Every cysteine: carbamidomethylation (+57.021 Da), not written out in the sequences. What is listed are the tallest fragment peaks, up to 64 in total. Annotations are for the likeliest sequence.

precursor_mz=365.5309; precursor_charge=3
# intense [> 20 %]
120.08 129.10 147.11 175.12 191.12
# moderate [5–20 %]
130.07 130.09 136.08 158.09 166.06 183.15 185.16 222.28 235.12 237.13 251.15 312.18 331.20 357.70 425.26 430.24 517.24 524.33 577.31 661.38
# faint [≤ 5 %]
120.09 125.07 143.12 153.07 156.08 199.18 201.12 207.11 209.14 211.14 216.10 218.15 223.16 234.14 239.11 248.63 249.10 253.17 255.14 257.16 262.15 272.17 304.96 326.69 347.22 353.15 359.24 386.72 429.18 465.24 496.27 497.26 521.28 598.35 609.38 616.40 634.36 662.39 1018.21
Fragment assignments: 120.08 imm(F), 158.09 y1-NH3, 175.12 y1, 191.12 a2, 209.14 int. HV-CO, 216.10 int. SQ, 223.16 int. LH-CO, 237.13 int. HV, 251.15 int. LH, 312.18 y2, 331.20 y5 2+, 353.15 int. SQH, 386.72 y6-NH3 2+, 425.26 y3, 524.33 y4, 661.38 y5
Proposed sequence: AFSQHVLHR (probable)
PTMs: none | Formula: C49H75N17O12 | Monoisotopic mass: 1093.5781 Da | Explained intensity: 51% | Protein match: EGF domain-specific O-linked N-acetylglucosamine transferase (Eogt, Q8BYW9) | Location: 344-352 | Stretches of unproven order: A1-Q4

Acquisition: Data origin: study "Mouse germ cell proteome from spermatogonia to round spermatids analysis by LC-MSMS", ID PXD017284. The sample was obtained from Mus musculus. Lysis in urea/thiourea/SDS buffer, DTT reduction, IAM alkylation, trypsin digestion; high-pH reversed-phase fractionation into five fractions; Ultimate 3000 nanoLC with Q Exactive HF data-dependent MS/MS. The enzyme used for digestion was trypsin. Spectra from Q Exactive HF, fragmentation method HCD.